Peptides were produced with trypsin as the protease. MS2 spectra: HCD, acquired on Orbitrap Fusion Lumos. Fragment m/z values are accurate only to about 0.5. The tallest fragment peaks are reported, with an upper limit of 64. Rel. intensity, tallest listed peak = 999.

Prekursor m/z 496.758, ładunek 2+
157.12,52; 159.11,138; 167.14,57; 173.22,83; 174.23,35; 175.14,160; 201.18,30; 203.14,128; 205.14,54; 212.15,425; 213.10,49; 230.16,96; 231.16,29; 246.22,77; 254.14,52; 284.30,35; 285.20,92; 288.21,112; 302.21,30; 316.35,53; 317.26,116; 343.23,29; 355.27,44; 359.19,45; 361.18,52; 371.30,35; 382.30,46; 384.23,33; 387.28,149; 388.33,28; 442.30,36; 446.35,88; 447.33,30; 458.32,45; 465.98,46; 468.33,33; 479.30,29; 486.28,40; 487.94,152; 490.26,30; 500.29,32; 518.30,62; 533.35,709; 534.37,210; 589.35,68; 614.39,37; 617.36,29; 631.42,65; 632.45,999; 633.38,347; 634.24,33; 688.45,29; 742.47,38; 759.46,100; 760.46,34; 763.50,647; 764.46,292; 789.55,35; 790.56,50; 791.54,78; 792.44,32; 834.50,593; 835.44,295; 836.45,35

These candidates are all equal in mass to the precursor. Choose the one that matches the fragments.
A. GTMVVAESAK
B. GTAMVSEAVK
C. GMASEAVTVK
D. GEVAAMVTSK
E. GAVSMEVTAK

B, which is GTAMVSEAVK. Ion types: b and y; matched: 6 for A, 13 for B, 3 for C, 2 for D and 2 for E.

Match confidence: 99%
Ion assignments: y6 632.45, y5 533.35, y7 763.50, y8 834.50, b3-H2O 212.15, y6 isotope 633.38, y8 isotope 835.44, y7 isotope 764.46, y5 isotope 534.37, parent-H2O^2+ 487.94, b2 159.11, y3 317.26, b3 230.16, y4 446.35, y2 246.22, b4 361.18, y7^2+ 382.30, y6-H2O 614.39, b5-H2O 442.30, y9^2+ 468.33, y4 isotope 447.33, b4-H2O 343.23